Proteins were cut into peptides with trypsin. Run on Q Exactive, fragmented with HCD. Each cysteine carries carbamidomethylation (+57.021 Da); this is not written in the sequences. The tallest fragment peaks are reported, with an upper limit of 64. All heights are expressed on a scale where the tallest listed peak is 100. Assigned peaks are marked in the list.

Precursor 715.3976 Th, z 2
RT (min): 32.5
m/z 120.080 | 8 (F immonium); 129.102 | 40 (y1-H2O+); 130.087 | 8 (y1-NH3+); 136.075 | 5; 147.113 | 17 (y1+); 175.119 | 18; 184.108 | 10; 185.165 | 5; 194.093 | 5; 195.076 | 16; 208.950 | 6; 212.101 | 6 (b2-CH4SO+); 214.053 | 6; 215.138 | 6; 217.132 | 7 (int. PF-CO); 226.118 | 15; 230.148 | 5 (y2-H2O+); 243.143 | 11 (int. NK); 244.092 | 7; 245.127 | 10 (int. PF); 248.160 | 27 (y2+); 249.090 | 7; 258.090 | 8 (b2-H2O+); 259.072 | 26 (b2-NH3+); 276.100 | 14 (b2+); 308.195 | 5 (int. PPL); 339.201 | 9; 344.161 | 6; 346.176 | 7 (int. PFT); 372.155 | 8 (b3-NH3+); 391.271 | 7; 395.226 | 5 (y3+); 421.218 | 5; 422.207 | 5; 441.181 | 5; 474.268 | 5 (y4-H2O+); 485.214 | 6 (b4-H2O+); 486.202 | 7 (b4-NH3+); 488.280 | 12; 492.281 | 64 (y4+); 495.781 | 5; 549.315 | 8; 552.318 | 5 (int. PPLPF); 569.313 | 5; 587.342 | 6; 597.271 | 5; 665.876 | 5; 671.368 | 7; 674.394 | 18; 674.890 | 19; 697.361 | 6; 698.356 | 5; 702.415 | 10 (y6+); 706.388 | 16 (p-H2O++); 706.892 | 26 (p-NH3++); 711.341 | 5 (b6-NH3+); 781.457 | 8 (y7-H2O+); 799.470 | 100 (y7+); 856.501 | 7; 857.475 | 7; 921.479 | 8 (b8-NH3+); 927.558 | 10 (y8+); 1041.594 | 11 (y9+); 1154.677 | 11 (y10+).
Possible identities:
1) QM[+15.9949]LNKPPLPFTK | 99%
PTMs: oxidation on M2; Precursor error: +0.5 ppm; Precursor neutral mass: 1428.781 Da